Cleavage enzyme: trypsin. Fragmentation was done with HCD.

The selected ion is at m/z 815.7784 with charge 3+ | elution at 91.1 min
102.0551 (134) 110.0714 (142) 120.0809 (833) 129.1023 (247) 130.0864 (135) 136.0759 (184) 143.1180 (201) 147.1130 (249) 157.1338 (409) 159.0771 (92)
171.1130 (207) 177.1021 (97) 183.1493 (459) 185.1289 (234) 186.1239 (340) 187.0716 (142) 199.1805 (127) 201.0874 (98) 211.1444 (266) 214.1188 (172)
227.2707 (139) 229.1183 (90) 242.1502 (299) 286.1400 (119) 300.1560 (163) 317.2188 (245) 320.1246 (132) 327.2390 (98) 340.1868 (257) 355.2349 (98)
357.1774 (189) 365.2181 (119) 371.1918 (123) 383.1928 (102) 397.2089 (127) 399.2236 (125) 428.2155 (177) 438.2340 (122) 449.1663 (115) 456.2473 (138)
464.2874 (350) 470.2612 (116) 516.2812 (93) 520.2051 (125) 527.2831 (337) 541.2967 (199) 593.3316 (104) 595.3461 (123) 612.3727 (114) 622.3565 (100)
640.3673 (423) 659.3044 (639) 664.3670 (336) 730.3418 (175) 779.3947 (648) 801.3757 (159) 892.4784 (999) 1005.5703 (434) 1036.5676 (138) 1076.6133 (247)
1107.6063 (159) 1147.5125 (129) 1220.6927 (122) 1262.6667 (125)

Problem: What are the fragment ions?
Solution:
m/z 147.1130: y1
m/z 317.2188: y3
m/z 464.2874: y4
m/z 593.3316: y5
m/z 664.3670: y6
m/z 779.3947: y7
m/z 892.4784: y8
m/z 1005.5703: y9
m/z 1262.6667: y12
m/z 185.1289: b2
m/z 242.1502: b3
m/z 355.2349: b4
m/z 470.2612: b5
m/z 541.2967: b6
m/z 640.3673: b7
m/z 1036.5676: b11
m/z 129.1023: y1-H2O
m/z 130.0864: y1-NH3
m/z 438.2340: y8-NH3++
m/z 622.3565: b7-H2O
m/z 157.1338: a2
m/z 327.2390: a4
m/z 612.3727: a7
m/z 143.1180: internal LG-CO
m/z 159.0771: internal DA-CO
m/z 171.1130: internal LG
m/z 183.1493: internal PI-CO
m/z 187.0716: internal DA
m/z 201.0874: internal AE
m/z 211.1444: internal PI
m/z 229.1183: internal LD
m/z 286.1400: internal GLD
m/z 300.1560: internal LDA
m/z 320.1246: internal GFD
m/z 340.1868: internal PIE
m/z 357.1774: internal GLDA
m/z 371.1918: internal DAAI
m/z 383.1928: internal DAVP
m/z 397.2089: internal PIEG
m/z 399.2236: internal LGLD
m/z 449.1663: internal EGFD
m/z 659.3044: internal PIEGFD
m/z 102.0551: E immonium
m/z 120.0809: F immonium

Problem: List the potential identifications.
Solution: ALGLDAVPIEGFDAAILDAEFGLK
Match probability: 90%
Next best: -

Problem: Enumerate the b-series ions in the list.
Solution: b2, b3, b4, b5, b6, b7 and b11.

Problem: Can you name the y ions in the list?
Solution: y1, y3, y4, y5, y6, y7, y8, y9 and y12.